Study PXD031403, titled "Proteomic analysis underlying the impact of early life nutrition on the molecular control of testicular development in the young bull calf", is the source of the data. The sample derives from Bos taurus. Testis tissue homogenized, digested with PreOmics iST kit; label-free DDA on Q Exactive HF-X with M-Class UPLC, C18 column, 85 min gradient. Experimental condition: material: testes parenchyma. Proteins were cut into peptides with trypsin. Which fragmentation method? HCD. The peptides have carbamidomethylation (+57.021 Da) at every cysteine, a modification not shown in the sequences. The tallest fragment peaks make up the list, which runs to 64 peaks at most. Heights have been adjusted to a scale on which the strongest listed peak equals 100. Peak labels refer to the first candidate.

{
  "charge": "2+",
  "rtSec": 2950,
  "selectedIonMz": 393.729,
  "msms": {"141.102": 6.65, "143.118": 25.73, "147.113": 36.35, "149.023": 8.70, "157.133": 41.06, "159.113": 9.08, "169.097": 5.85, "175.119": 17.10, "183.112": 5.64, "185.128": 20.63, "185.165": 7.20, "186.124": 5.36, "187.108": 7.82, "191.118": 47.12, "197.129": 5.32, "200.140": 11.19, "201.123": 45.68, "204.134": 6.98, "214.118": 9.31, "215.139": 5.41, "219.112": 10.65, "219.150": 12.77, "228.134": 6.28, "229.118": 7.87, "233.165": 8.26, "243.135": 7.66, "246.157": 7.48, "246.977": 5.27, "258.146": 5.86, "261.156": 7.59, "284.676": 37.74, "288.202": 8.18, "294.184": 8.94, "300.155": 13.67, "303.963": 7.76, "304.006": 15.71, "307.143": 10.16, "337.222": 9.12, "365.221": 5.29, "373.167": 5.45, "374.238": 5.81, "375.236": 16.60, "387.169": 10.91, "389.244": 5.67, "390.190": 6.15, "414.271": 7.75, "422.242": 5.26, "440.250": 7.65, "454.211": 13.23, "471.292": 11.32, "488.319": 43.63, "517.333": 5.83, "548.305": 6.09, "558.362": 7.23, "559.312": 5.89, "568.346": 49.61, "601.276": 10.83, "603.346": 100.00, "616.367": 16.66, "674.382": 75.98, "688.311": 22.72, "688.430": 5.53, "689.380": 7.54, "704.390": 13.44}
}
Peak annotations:
147.11 → y1 +K
204.13 → y2 +G
414.27 → y4 +PL
471.29 → y5 +G
568.35 → y6 +P
284.68 → y6++
219.11 → b2 +AF
186.12 → y2-H2O
187.11 → y2-NH3
191.12 → a2
365.22 → internal PGPL
422.24 → internal PGPLG
Best match: AFPGPLGK, probability 0.95
PTMs: none
Elemental formula: C38H59N9O9
Monoisotopic mass: 785.4436 Da
Bond coverage: 5 of 7
Source protein: Protein transport protein sec16 (SEC16A, F1N6K7)
Residues: 1476-1483
Observed mass: 785.443 Da
Order not shown by the fragments: A1-F2, P5-L6